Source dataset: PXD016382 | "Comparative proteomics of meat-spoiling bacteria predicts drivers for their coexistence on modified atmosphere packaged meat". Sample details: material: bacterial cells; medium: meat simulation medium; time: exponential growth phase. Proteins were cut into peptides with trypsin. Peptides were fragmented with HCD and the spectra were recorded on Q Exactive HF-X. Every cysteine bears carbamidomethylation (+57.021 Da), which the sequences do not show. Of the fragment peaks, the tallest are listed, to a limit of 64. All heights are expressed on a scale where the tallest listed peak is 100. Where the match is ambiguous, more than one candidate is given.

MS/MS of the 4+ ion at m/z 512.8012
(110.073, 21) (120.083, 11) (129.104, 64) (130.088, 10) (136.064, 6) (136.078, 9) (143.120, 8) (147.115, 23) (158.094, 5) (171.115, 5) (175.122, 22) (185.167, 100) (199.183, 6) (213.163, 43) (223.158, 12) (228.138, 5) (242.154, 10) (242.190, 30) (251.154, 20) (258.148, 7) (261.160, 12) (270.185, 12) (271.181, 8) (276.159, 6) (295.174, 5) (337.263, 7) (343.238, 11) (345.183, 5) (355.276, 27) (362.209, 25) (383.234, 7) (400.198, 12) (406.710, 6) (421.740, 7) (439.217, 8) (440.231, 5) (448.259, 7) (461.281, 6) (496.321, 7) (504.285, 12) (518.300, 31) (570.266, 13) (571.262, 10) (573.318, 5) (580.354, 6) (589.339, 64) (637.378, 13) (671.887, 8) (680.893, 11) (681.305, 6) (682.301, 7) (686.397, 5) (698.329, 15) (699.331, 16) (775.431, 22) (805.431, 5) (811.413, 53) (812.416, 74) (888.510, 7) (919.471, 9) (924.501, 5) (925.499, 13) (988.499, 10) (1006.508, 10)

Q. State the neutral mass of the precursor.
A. The m/z less the proton mass (1.00728), all multiplied by 4, is 2047.176 Da.

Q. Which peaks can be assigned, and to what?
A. 110.073 immonium H | 129.104 y(1)-H2O | 130.088 y(1)-NH3 | 147.115 y(1) | 228.138 internal VAG | 242.190 b(2) | 258.148 internal SVA | 261.160 y(2) | 295.174 y(6)^2 | 337.263 b(3)-H2O | 345.183 y(3)-NH3 | 355.276 b(3) | 362.209 y(3) | 461.281 y(4) | 518.300 y(5) | 580.354 b(10)^2 | 589.339 y(6) | 637.378 b(11)^2 | 671.887 b(12)-H2O^2 | 680.893 b(12)^2

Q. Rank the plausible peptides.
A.
- LKIPTIVHEQNSVAGVTNK (prob. 0.99)

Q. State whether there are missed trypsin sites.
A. 1 in total, after K2.

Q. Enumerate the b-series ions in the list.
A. b2, b3, b10, b11 and b12.